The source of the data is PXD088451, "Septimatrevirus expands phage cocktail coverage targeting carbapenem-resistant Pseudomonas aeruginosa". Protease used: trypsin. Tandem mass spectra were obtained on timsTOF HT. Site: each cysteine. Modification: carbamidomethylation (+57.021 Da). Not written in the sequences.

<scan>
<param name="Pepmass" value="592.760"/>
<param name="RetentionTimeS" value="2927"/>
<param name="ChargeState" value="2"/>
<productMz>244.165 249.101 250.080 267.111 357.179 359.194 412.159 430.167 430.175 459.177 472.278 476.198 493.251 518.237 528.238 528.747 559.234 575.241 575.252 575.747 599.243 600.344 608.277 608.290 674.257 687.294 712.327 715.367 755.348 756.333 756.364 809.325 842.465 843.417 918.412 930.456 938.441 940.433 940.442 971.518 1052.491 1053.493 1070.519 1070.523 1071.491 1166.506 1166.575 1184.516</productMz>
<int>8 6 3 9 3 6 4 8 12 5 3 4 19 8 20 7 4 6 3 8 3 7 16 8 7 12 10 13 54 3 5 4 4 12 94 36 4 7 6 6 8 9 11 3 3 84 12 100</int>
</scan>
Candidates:
1) EHYFDFNGR 99%
Mods: none
Monoisotopic mass: 1183.5047 Da
Share of listed intensity explained: 50%
Cleavages seen: 5 of 8
Matched peaks: {"493.251": "y_4+", "608.277": "y_5+", "755.348": "y_6+", "918.412": "y_7+", "528.238": "y_8++", "267.111": "b_2+", "430.175": "b_3+", "249.101": "b_2-H2O+", "412.159": "b_3-H2O+", "559.234": "b_4-H2O+", "674.257": "b_5-H2O+", "1184.516": "precursor+"}